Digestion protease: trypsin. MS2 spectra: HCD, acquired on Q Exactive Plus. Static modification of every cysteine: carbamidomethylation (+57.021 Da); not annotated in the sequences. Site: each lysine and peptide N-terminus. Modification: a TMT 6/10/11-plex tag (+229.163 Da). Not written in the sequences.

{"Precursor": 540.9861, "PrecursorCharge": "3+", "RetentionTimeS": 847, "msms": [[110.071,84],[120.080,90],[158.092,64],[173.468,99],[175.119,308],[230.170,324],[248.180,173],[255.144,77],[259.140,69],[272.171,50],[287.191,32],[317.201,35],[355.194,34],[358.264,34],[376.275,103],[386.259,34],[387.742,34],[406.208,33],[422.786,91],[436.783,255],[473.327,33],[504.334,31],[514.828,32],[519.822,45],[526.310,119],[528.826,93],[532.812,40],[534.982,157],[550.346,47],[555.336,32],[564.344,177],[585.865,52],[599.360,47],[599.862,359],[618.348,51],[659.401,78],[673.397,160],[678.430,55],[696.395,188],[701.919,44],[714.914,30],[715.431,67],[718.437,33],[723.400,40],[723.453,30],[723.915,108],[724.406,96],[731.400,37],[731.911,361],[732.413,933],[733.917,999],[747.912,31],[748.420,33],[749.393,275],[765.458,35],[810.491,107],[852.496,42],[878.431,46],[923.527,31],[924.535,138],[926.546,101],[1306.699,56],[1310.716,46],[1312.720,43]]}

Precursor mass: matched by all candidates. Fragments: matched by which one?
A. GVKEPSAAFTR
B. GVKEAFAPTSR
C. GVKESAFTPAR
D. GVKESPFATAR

Choose A, GVKEPSAAFTR. b and y ion matches: 12 for A, 8 for B, 8 for C and 9 for D.

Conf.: confident
Peak assignments: {"599.86": "b8^2", "230.17": "intact tag", "175.12": "y1", "749.39": "y7", "436.78": "b4^2", "564.34": "b7^2", "673.40": "b9^2", "534.98": "prec-H2O^3", "723.92": "b10^2", "528.83": "b6^2", "120.08": "immonium F", "259.14": "y2-NH3", "158.09": "y1-NH3", "618.35": "y9^2", "878.43": "y8", "519.82": "b6-H2O^2", "358.26": "a2", "386.26": "b2", "406.21": "y3-NH3", "555.34": "b7-H2O^2", "287.19": "b1", "714.91": "b10-H2O^2"}